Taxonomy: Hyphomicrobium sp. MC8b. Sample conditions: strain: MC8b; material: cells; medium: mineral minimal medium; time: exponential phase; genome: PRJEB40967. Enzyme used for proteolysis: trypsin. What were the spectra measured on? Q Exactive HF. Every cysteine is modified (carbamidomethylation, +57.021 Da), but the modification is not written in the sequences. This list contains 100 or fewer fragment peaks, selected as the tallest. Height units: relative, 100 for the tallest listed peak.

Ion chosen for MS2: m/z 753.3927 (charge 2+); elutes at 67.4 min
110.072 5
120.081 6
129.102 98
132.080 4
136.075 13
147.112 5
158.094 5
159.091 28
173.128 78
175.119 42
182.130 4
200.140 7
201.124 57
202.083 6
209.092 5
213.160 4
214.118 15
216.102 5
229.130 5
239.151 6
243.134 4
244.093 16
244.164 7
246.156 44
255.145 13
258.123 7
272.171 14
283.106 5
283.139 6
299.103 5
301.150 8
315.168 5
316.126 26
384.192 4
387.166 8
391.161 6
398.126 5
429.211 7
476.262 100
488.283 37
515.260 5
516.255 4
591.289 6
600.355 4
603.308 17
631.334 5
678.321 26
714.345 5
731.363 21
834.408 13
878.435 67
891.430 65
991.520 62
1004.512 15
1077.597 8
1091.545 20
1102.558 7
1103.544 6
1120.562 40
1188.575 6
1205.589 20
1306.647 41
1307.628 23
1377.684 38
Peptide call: KAWEIFQDIEAR
Assignment confidence: very high, 99%
Mods: none | Calculated mass: 1504.7674 Da | Mass error: +2.3 ppm | Explained intensity: 41% | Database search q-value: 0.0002 | Observed mass: 1504.771 Da | Residues the ladder does not order: I9-E10
Matched peaks: {"y7": 878.435, "y8": 991.520, "y2": 246.156, "y1": 175.119, "y10": 1306.647, "y9": 1120.562, "y11": 1377.684, "y4": 488.283, "imm. W": 159.091, "y6": 731.363, "y5": 603.308, "internal AWE": 387.166, "b2": 200.140, "y9-H2O": 1102.558, "internal WEI": 429.211, "y9-NH3": 1103.544, "imm. F": 120.081, "internal FQD": 391.161, "y6-NH3": 714.345, "b4": 515.260, "y2-NH3": 229.130, "y1-NH3": 158.094, "b2-H2O": 182.130}